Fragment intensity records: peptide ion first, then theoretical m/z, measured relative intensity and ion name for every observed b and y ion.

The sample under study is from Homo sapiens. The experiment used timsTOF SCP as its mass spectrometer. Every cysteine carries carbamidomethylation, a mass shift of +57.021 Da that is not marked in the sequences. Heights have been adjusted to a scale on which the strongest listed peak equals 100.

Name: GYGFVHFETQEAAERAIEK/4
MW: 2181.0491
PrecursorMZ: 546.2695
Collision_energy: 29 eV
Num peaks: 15
276.16 36 y2
331.16 100 b6^2
444.25 53 y8^2
616.38 57 y5
623.33 56 y11^2
687.85 81 y12^2
719.33 75 b13^2
745.42 40 y6
761.38 59 y13^2
816.46 58 y7
829.91 54 y14^2
879.44 48 y15^2
887.49 60 y8
1018.48 27 b18^2
1144.60 46 y10

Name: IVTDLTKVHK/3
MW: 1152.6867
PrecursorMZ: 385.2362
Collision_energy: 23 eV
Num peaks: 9
284.17 68 y2
383.24 49 y3
420.75 42 y7^2
471.27 100 y8^2
511.34 32 y4
520.81 85 y9^2
612.38 45 y5
840.49 76 y7
941.54 36 y8

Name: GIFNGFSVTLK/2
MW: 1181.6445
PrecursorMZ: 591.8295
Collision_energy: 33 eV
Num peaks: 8
361.24 65 y3
460.31 33 y4
489.25 51 b5
547.34 100 y5
694.41 64 y6
751.43 41 y7
865.48 50 y8
1012.55 56 y9

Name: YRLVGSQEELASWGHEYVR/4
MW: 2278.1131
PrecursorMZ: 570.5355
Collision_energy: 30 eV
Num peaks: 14
437.25 39 y3
473.73 30 y7^2
517.25 100 y8^2
532.32 41 b4
552.76 50 y9^2
566.29 19 y4
589.35 38 b5
609.31 75 y10^2
673.83 31 y11^2
676.38 4 b6
760.37 43 y6
760.38 25 b13^2
804.44 23 b7
1033.48 30 y8

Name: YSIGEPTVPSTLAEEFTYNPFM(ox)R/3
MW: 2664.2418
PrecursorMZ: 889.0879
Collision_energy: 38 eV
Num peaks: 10
550.25 51 b5
566.28 91 y4
647.30 85 b6
680.32 89 y5
843.38 100 y6
847.42 63 b8
909.92 54 y15^2
944.43 49 y7
1091.50 35 y8
1349.58 55 y10

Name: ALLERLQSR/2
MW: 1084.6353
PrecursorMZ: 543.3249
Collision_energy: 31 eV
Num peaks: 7
298.21 58 b3
390.21 100 y3
503.29 78 y4
583.36 46 b5
824.50 79 b7
901.52 25 y7
911.53 51 b8

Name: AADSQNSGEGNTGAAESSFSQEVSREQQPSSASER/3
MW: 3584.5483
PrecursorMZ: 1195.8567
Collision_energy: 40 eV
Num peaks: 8
473.20 63 b5
587.24 33 b6
902.92 100 y16^2
976.46 5 y17^2
1063.49 68 y19^2
1189.47 45 b13
1274.61 5 y11
1427.11 46 b28^2

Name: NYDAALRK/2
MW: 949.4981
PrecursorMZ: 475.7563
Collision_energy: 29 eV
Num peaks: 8
393.14 47 b3
416.30 100 y3
464.18 33 b4
487.34 38 y4
558.37 51 y5
648.30 32 b6
673.40 44 y6
804.40 79 b7

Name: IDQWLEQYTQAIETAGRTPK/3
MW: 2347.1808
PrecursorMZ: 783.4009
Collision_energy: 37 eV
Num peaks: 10
357.18 74 b3
543.26 58 b4
656.34 60 b5
782.41 61 y14^2
846.93 100 y15^2
903.47 75 y16^2
913.44 41 b7
996.51 68 y17^2
1060.54 66 y18^2
1118.06 81 y19^2

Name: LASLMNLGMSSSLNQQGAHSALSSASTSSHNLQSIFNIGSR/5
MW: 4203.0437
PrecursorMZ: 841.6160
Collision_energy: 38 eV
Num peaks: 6
432.26 71 y4
546.30 57 y5
693.37 100 y6
743.41 92 b7
800.43 81 b8
909.96 93 y17^2

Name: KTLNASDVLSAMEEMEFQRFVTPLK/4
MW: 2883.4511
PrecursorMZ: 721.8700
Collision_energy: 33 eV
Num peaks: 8
260.20 78 y2
458.30 77 y4
528.31 65 b5
568.33 100 y9^2
829.44 56 b8
892.94 94 y14^2
971.97 9 y16^2
1100.59 75 b11

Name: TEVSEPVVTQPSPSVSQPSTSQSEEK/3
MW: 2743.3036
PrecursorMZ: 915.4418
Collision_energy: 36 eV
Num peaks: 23
330.17 75 b3
492.23 65 y4
496.73 73 y9^2
546.24 52 b5
560.76 39 y10^2
620.29 54 y5
707.32 39 y6
742.36 70 b7
745.85 78 y14^2
789.37 41 y15^2
808.37 41 y7
837.89 64 y16^2
841.43 78 b8
895.40 95 y8
901.92 7 y17^2
942.48 41 b9
952.45 52 y18^2
992.45 59 y9
1001.98 100 y19^2
1070.54 70 b10
1100.04 39 y21^2
1207.54 47 y11
1254.62 70 b12